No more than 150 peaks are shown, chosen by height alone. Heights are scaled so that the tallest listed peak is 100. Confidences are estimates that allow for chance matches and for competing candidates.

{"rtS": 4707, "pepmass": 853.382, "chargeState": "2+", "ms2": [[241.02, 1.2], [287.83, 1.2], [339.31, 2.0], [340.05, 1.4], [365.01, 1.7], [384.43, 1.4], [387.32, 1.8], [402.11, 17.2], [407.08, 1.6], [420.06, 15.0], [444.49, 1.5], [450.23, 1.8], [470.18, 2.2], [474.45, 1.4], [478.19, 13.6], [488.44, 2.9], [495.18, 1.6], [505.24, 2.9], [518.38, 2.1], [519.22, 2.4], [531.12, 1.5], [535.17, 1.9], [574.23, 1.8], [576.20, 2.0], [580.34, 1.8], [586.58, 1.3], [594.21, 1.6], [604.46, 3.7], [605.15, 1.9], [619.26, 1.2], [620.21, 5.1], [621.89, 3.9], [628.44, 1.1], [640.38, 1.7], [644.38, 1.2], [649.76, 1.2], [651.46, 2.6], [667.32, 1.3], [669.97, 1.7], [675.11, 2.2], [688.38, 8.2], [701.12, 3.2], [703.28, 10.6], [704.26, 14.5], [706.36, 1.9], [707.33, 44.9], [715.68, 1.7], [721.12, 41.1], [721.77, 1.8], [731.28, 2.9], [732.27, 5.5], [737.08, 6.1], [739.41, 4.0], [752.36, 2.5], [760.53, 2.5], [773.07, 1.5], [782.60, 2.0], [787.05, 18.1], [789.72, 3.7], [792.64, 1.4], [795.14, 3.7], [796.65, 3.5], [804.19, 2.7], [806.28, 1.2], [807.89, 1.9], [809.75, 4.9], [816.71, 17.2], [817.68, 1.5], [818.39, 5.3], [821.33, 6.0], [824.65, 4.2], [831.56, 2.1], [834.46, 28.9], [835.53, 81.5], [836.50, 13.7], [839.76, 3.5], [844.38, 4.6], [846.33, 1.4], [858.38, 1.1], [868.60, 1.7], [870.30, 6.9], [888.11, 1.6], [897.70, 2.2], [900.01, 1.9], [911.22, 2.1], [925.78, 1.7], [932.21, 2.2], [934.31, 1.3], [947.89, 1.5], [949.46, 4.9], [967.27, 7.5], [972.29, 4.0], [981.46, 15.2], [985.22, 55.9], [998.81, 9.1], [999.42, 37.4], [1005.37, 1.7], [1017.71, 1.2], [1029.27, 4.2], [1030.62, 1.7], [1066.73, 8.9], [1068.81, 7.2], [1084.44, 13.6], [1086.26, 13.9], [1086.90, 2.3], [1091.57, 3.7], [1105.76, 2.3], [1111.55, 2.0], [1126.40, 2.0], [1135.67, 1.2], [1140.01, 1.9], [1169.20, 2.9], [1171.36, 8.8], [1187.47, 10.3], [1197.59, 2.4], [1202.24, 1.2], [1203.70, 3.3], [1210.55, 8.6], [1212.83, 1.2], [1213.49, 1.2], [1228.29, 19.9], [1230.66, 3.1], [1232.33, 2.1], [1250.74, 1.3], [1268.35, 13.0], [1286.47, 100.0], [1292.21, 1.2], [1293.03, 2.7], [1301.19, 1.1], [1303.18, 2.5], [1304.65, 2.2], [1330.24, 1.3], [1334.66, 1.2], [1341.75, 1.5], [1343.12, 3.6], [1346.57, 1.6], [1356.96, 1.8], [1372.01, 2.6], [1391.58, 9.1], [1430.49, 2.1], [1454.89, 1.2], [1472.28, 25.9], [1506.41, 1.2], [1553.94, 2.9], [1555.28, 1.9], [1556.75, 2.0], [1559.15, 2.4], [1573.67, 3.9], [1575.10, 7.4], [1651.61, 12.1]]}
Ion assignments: y4 420.06, y5 +V 519.22, y6 +T 620.21, y7 +S 707.33, y8 +Y 870.30, y9 +D 985.22, y10 +V 1084.44, y11 +S 1171.36, y12 +G 1228.29, b4 478.19, b7 +GSV 721.12, b9 +DY 999.42, b10 +S 1086.26, b11 +T 1187.47, b12 +V 1286.47, b15 +GET 1573.67, y4-18 402.11, y9-18 967.27, y12-18 1210.55, b7-18 703.28, b7-17 704.26, b8-18 818.39, b9-18 981.46, b12-18 1268.35, prec-18(2+) 844.38
Top candidate: YSNIGSVDYSTVGETN
Certainty: confident, 99%
Modifications: none | Monoisotopic mass: 1704.7479 Da | Share of listed intensity explained: 50% | Source protein: Major ampullate spidroin 3B variant 3 (MaSp3B3, A0A8X6WIM3) | Taxon: Trichonephila clavipes | Cleavage: one end was not made by the enzyme | Order not shown by the fragments: Y1-I4, G13-T15

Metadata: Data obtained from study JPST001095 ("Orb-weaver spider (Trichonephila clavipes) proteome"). Sampled organism(s): Trichonephila clavipes. Sample conditions: material: dragline silk. The digesting enzyme was trypsin. The data come from LTQ Orbitrap. Fragment tolerance: 0.5 m/z.